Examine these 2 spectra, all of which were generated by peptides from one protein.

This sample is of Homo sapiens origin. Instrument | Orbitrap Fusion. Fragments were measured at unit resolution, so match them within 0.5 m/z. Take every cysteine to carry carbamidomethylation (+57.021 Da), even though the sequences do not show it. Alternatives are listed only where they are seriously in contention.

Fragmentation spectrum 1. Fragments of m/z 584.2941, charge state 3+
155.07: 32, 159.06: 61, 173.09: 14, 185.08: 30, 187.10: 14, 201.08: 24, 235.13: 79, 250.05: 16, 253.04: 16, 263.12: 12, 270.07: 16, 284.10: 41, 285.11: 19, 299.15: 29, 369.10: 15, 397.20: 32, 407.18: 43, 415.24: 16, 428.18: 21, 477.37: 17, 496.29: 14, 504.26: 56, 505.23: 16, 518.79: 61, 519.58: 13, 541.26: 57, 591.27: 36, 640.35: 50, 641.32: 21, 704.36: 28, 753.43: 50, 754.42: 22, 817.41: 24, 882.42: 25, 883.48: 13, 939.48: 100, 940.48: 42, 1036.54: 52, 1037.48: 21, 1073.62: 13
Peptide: VYWDNGAQIISPHDK[Label:13C(6)15N(2)]
How sure: 99%
Lower-ranked matches: none found
Fragment ions:
| m/z | ion |
|---|---|
| 155.07 | y1 |
| 159.06 | imm(W) |
| 235.13 | a2 |
| 253.04 | y2-NH3 or y4++ |
| 263.12 | b2 |
| 270.07 | y2 |
| 407.18 | y3 |
| 504.26 | y4 |
| 505.23 | y4 isotope |
| 591.27 | y5 |
| 704.36 | y6 |
| 817.41 | y7 |
| 1073.62 | y10 |

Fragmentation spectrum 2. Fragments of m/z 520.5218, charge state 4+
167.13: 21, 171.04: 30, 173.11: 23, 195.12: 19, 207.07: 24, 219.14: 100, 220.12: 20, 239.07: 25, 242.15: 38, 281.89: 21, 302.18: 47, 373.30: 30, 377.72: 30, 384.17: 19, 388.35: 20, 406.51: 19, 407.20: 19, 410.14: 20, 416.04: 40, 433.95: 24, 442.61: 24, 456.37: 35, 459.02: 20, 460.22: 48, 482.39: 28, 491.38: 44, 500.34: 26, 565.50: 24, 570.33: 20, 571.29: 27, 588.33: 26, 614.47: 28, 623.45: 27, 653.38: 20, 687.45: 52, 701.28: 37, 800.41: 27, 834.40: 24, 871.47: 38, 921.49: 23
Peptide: FVHTSVHGVGHSFVQSAFK[Label:13C(6)15N(2)]
How sure: 99%
Lower-ranked matches: none found
Fragment ions:
| m/z | ion |
|---|---|
| 219.14 | a2 |
| 302.18 | y2 |
| 373.30 | y3 |
| 384.17 | b3 |
| 416.04 | b12+++ |
| 460.22 | y4 |
| 570.33 | y5-H2O |
| 588.33 | y5 |
| 614.47 | b12-H2O++ |
| 623.45 | b12++ |
| 653.38 | b6-H2O |
| 687.45 | y6 |
| 834.40 | y7 |
| 921.49 | y8 |

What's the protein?
Phosphopentomutase (PGM2, Q96G03).

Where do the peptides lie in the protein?
VYWDNGAQIISPHDK (176-190), FVHTSVHGVGHSFVQSAFK (250-268).

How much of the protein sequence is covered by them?
34 of its 612 residues (6%).